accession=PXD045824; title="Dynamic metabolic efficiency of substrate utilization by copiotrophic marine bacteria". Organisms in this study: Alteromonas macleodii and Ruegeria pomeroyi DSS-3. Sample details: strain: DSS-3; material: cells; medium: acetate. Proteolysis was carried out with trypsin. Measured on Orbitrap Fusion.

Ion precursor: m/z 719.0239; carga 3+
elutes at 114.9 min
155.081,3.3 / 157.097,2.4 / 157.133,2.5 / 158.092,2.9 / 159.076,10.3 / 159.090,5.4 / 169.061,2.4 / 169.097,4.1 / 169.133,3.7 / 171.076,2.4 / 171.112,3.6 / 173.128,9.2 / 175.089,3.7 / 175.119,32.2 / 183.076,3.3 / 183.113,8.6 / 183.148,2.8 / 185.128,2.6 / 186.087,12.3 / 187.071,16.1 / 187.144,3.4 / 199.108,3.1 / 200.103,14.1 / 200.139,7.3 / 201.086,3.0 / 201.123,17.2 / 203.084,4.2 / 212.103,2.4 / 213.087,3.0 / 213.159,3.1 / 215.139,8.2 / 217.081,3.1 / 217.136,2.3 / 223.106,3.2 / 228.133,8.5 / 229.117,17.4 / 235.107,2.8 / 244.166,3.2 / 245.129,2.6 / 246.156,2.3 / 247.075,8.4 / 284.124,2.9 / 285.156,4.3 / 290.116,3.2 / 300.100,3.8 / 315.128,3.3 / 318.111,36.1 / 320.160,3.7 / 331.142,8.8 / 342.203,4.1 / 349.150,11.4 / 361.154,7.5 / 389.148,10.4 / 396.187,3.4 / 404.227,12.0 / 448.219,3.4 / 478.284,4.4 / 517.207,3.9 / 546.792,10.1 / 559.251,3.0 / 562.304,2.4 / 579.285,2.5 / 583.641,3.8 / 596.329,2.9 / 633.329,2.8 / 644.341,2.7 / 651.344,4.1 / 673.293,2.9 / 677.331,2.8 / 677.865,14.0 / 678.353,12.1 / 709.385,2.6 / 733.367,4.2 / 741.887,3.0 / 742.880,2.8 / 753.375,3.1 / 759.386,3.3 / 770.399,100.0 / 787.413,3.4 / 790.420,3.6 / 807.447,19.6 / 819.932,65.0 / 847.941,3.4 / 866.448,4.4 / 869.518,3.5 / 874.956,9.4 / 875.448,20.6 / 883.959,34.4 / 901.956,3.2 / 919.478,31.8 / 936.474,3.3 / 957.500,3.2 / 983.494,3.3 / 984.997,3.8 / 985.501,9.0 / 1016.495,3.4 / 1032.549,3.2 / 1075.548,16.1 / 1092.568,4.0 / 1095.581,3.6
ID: ADMAQVGQYVGLDISEFRR (confidence 99%)
Calculated monoisotopic mass: 2154.0528 Da
Mass error: -1.4 ppm
Matched intensity: 79%
Backbone bonds with an ion: 12 of 18
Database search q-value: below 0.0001
Precursor neutral mass: 2154.050 Da
Order taken from the database: A1-D2, G11-D13, I14-E16, F17-R18
Peak identities: 157.097 -> internal VG, 158.092 -> y1-NH3, 159.076 -> a2, 169.061 -> b2-H2O, 171.112 -> internal GL, 173.128 -> internal IS-CO, 175.089 -> internal MA-CO, 175.119 -> y1, 183.113 -> internal IS-H2O, 186.087 -> internal GQ, 187.071 -> b2, 200.103 -> internal AQ, 200.139 -> internal QV-CO, 201.123 -> internal IS, 203.084 -> internal MA, 217.081 -> internal SE, 228.133 -> internal QV, 229.117 -> internal LD, 247.075 -> internal DM, 285.156 -> internal QVG, 290.116 -> a3, 300.100 -> b3-H2O, 318.111 -> b3, 320.160 -> internal YVG, 331.142 -> internal MAQ, 342.203 -> internal LDI, 349.150 -> internal GQY, 361.154 -> a4, 389.148 -> b4, 404.227 -> y6++, 448.219 -> internal VGQY, 478.284 -> y3, 517.207 -> b5, 546.792 -> y9++, 596.329 -> y10++, 673.293 -> b7, 677.331 -> y5-NH3, 677.865 -> y11++, 733.367 -> y12-NH3++, 741.887 -> y12++, 770.399 -> y13++, 790.420 -> y6-NH3, 807.447 -> y6, 819.932 -> y14++, 874.956 -> y15-H2O++, 875.448 -> y15-NH3++, 883.959 -> y15++, 919.478 -> y16++, 984.997 -> y17++, 1075.548 -> y9-NH3, 1092.568 -> y9